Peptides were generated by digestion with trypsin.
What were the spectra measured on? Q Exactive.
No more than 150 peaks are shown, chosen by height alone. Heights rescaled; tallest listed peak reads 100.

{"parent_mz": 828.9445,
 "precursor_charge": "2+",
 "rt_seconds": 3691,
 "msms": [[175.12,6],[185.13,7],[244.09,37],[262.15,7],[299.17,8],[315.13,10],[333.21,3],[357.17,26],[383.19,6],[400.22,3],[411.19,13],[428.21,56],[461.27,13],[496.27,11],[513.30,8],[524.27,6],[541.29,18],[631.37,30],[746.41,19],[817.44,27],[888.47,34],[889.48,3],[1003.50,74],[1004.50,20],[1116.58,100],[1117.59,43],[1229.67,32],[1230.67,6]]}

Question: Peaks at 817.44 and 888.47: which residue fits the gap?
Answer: Here the gap is 71.03, a match for alanine (A) with its residue mass of 71.04.

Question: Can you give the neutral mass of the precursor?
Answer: (m/z − 1.00728) × 2 = 1655.874 Da.

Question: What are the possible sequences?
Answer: LANEILDAAN[Deamidated]GLGASVK (prob. 99%)

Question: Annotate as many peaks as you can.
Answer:
1116.58 y12
1003.50 y11
428.21 b4
1117.59 y12 M+1
244.09 int NE
888.47 y10
1229.67 y13
631.37 y7
817.44 y9
357.17 int NEI
1004.50 y11 M+1
746.41 y8
541.29 b5
411.19 b4-NH3
461.27 y5
315.13 int ANE
299.17 b3
513.30 a5
185.13 b2
1230.67 y13 M+1
524.27 b5-NH3
400.22 y9-H2O++
889.48 y10 M+1
333.21 y3

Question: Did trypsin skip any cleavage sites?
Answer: None present.

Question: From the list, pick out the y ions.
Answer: y3, y5, y7, y8, y9, y10, y11, y12 and y13.